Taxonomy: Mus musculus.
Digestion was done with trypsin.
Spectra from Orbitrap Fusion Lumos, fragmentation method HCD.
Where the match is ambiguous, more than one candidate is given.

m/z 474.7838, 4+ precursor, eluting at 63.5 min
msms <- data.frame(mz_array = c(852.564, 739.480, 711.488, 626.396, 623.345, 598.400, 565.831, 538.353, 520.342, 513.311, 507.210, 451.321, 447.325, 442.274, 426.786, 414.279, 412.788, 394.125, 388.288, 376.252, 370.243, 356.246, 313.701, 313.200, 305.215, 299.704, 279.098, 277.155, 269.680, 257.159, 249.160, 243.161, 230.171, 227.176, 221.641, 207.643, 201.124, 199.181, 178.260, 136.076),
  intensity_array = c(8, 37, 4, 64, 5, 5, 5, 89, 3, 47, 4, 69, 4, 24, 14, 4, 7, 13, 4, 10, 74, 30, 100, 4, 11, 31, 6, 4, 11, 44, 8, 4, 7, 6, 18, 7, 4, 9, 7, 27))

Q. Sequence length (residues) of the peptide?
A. 11 amino acid residues.

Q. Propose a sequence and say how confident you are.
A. (tmtpro)-HALIIYDDLSK(tmtpro), 0.99

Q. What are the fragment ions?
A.
451.321: y1
538.353: y2
269.680: y2++
442.274: b1
221.641: b1++
513.311: b2
257.159: b2++
626.396: b3
313.701: b3++
739.480: b4
370.243: b4++
852.564: b5
426.786: b5++
565.831: b7++
623.345: b8++
520.342: y2-H2O
414.279: a1
598.400: a3
711.488: a4
199.181: int LI-CO
201.124: int LS
227.176: int LI
249.160: int IY-CO
277.155: int IY
279.098: int YD
394.125: int YDD
507.210: int IYDD
136.076: imm. Y
305.215: whole tag

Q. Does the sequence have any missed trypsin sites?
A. No.